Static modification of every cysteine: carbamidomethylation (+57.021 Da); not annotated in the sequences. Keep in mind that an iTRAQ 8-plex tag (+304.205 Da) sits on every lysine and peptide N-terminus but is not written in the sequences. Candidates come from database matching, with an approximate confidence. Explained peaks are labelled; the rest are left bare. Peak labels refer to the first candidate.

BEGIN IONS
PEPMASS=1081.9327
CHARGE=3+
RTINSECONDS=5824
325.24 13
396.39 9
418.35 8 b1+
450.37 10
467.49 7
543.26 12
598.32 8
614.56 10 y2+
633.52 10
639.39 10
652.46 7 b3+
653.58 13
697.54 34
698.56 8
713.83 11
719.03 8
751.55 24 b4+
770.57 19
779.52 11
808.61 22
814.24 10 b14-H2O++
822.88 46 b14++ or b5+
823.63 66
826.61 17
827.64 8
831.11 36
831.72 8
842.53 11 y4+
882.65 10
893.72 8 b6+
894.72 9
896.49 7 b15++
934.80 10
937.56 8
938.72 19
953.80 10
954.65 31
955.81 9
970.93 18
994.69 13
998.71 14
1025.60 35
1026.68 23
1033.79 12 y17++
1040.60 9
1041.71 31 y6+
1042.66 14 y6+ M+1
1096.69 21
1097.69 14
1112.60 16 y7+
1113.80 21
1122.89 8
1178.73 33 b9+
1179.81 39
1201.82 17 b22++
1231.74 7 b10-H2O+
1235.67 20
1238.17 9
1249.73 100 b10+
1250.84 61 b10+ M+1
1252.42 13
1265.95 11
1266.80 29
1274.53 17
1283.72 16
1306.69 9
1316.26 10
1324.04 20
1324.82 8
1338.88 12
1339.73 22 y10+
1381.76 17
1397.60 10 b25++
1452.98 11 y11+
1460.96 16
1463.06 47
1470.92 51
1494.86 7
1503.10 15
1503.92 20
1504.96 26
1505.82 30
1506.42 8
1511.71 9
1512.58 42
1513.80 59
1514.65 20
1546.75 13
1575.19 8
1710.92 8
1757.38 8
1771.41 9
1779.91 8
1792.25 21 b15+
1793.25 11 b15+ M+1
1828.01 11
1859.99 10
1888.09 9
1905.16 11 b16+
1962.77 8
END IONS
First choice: LAYVAAGDLAPINAFIGGLAAQEVM(+31.99)K - 90%
Formula: C133[13C]14H239N35[15N]2O42S; Theoretical neutral mass: 3242.7834 Da; Mass error: -2.2 ppm; Bonds covered: 13 of 25; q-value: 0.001; Protein: Ubiquitin-like modifier-activating enzyme 1 (Uba1, Q5U300); Protein positions: 386-411; Measured neutral mass: 3242.776 Da; Order not shown by the fragments: A2-Y3, G7-L9, P11-F15, G17-L19, A21-Q22, E23-V24

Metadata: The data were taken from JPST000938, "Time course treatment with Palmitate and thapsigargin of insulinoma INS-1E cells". Species sampled: Rattus rattus. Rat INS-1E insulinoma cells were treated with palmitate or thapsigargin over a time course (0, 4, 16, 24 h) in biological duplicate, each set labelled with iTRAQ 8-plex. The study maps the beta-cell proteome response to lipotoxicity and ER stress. Conditions of this sample: material: INS-1E insulinoma cells; strain: INS-1E. The peptides come from proteins digested with trypsin. The spectra come from LTQ Orbitrap Velos, and fragmentation was by CID. Fragment m/z values are accurate only to about 0.5.